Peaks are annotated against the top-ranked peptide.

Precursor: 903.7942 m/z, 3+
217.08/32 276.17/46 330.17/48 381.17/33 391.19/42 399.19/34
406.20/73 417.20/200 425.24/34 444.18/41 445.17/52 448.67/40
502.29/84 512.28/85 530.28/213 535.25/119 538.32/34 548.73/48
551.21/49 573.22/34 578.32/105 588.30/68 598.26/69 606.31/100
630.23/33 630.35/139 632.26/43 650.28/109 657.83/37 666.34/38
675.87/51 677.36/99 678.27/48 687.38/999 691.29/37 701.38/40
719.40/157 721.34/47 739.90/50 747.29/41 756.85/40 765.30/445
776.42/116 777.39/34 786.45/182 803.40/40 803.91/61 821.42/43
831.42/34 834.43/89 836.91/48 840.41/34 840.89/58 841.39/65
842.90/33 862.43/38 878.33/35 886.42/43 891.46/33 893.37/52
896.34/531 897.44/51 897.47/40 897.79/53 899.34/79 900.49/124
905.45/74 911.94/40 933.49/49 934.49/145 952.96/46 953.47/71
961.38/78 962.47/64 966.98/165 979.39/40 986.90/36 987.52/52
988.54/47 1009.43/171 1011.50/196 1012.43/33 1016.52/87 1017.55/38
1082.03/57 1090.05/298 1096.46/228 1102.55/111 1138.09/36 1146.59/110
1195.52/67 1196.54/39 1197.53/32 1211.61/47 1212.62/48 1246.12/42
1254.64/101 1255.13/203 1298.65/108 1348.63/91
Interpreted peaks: 630.35 = y(7), 687.38 = y(8), 786.45 = y(9), 1211.61 = y(23)++, 1255.13 = y(24)++, 1298.65 = y(25)++, 417.20 = b(4), 530.28 = b(5), 677.36 = b(6), 776.42 = b(7), 739.90 = b(13)++, 962.47 = b(17)++, 657.83 = y(14)-H2O++, 1082.03 = y(21)-NH3++, 1138.09 = y(22)-H2O++, 1246.12 = y(24)-H2O++, 399.19 = b(4)-H2O, 512.28 = b(5)-H2O, 578.32 = b(10)-H2O++, 1212.62 = b(11)-H2O, 953.47 = b(17)-H2O++, 502.29 = a(5), 897.79 = parent-H2O+++, 330.17 = internal-SEI
Rank 1: LSSEIFVFLHGFTKDSDVGGGGQIAK
Assignment confidence: probable, 90%
Matched intensity: 34%
Cleavages seen: 11 of 25
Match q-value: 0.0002
Precursor neutral mass: 2708.361 Da
Residues whose order the peaks leave open: F8-T13, K14-D17, G20-K26

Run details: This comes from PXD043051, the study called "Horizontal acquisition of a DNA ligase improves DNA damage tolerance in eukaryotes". The sample originates from Adineta vaga. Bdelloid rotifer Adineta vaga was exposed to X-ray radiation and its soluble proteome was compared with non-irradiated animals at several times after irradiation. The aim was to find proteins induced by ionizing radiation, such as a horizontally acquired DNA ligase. Sample conditions: material: whole animal soluble protein extract. Peptides were produced with trypsin as the protease. MS used: timsTOF Pro.